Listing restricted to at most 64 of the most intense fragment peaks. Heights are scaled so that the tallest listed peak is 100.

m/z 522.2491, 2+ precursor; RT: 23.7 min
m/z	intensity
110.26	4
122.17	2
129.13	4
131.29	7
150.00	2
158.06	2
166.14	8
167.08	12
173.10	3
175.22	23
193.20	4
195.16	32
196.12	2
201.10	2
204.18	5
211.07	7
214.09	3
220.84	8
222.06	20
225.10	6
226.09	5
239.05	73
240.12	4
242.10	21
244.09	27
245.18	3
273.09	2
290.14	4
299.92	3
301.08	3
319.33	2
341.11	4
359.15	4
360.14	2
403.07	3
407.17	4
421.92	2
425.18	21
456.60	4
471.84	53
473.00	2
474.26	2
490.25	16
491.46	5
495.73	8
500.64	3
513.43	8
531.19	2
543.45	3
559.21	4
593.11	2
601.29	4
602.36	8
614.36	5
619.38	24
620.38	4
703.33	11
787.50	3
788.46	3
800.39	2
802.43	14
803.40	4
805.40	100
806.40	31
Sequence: THWESLDR
Probability correct: 0.99
Chemical formula: C45H66N14O15 | Calculated mass: 1042.4832 Da | Cleavages seen: 6 of 7 | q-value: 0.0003 | Residues whose order the peaks leave open: S5-L6
Ions assigned: 805.40 y6, 239.05 b2, 471.84 y7^2, 806.40 y6 isotope, 619.38 y5, 175.22 y1, 425.18 b3, 222.06 b2-17, 490.25 y4, 513.43 precursor-18^2, 602.36 y5-17, 211.07 a2, 620.38 y5 isotope, 407.17 b3-18, 601.29 y5-18, 290.14 y2, 158.06 y1-17, 273.09 y2-17

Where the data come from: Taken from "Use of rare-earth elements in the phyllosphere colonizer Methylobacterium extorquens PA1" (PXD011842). Species sampled: Methylorubrum extorquens PA1. Sample conditions: strain: PA1; material: bacterial cells. Proteins were cut into peptides with trypsin. The instrument in this experiment was Orbitrap Fusion; ions were fragmented by HCD. The fragment scans are low resolution (about ±0.5 m/z).